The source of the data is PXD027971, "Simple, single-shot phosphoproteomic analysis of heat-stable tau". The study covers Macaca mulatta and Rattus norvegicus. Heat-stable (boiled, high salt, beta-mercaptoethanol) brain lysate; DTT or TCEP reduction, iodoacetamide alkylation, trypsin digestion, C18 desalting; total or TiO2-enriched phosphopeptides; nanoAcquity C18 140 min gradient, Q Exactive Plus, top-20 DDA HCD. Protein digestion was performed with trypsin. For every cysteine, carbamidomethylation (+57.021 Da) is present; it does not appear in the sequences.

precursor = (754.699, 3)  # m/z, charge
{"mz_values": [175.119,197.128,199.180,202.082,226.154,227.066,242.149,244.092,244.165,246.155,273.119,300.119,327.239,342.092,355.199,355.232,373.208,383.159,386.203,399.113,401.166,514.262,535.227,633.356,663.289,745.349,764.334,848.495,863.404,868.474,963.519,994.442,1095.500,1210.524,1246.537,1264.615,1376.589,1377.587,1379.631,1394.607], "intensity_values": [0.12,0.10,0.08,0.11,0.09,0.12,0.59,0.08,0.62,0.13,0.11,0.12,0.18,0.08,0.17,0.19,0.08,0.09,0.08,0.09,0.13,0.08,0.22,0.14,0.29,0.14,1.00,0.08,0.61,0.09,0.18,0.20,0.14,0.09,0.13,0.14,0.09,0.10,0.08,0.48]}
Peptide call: GALILSNAQPSDTMVTQCEAR
Confidence in the match: 0.99
Modifications: only the fixed ones
Cleavages seen: 12 of 20
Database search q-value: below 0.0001
Observed mass: 2261.075 Da
Order not shown by the fragments: G1-L3, L5-Q9, P10-S11, C18-E19
Matched peaks: {"764.33": "y6", "863.40": "y7", "242.15": "b3", "1394.61": "y12", "663.29": "y5", "535.23": "y4", "994.44": "y8", "355.23": "b4", "327.24": "a4", "1095.50": "y9", "401.17": "int(PSDT)", "246.16": "y2", "175.12": "y1", "300.12": "int(PSD)", "273.12": "int(SNA)", "202.08": "int(SN)", "1377.59": "y12-NH3", "1376.59": "y12-H2O", "1210.52": "y10", "868.47": "b9", "386.20": "int(LSNA)"}